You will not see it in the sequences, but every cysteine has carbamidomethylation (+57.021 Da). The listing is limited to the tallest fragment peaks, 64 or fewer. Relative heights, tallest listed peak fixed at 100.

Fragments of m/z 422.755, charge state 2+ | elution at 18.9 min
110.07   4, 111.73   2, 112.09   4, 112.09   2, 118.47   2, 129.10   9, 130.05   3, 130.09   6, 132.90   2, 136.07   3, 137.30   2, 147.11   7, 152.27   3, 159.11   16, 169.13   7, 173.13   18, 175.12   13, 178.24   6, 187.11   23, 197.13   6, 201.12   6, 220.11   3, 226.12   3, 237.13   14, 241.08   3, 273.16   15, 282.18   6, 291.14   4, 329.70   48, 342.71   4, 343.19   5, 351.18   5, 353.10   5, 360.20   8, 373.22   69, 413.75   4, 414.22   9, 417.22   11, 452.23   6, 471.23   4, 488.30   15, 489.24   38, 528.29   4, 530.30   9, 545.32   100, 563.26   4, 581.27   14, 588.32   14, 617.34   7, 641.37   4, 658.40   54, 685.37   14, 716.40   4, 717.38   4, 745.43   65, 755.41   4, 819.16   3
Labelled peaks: 147.11: y1, 488.30: y4, 545.32: y5, 273.16: y5^2, 658.40: y6, 329.70: y6^2, 745.43: y7, 373.22: y7^2, 187.11: b2, 129.10: y1-H2O, 130.09: y1-NH3, 528.29: y5-NH3, 641.37: y6-NH3, 282.18: b3-H2O, 159.11: a2, 413.75: precursor-H2O^2, 173.13: internal SL-CO, 201.12: internal SL, 112.09: Imm-R-NH3
Sequence: VSLGGQRK (prob. 95%)
PTMs: none
Elemental formula: C35H65N13O11
Calculated monoisotopic mass: 843.4926 Da
Intensity explained: 65%
Backbone bonds with an ion: 5 of 7
Measured neutral mass: 843.495 Da
Likely also present: VHNTEPVENAR, charge 3, m/z 422.55; its peaks: 175.12: y1, 237.13: b2, 351.18: b3, 360.20: y3, 452.23: b4, 489.24: y4, 581.27: b5, 685.37: y6

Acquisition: Proteins were cut into peptides with trypsin. Recorded with HCD fragmentation (instrument: Orbitrap Fusion Lumos).